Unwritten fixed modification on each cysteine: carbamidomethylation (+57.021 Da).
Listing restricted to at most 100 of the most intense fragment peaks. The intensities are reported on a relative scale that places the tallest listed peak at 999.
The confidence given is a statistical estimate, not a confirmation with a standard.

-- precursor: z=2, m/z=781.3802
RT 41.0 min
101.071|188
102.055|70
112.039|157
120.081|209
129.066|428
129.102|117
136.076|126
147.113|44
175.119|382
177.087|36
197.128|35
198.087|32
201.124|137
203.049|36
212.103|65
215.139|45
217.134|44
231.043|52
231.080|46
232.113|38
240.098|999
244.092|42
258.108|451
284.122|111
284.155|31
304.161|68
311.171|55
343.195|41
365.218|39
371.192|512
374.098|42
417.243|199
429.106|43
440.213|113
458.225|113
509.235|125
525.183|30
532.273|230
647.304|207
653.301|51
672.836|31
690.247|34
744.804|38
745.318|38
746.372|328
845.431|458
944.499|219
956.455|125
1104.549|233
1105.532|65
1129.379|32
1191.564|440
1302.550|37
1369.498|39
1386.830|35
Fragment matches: 175.12 y1, 304.16 y2, 417.24 y3, 532.27 y4, 647.30 y5, 746.37 y6, 845.43 y7, 944.50 y8, 1104.55 y9, 1191.56 y10, 258.11 b2, 371.19 b3, 458.23 b4, 240.10 b2-H2O, 440.21 b4-H2O, 102.06 a1, 343.20 a3, 201.12 internal LS, 101.07 imm(Q)
Proposed peptide: [Acetyl]-SQLSCVVVDDIER (prob. 0.99)
Modifications: acetylation on the N-terminus
Formula: C64H108N18O25S
Precursor mass error: +0.3 ppm
Explained intensity: 68%
Bond coverage: 11 of 12
Protein match: Vesicle-fusing ATPase (NSF, P46459)
Taxon: Homo sapiens
Stretches of unproven order: S1-Q2

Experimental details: The sample material stems from Homo sapiens. Conditions of this sample: run type: fraction series; material: post-mortem brain tissue; clinical group: dementia; fraction: ERLIC fraction 16. The enzyme used for digestion was trypsin. Note that fragmentation was by HCD.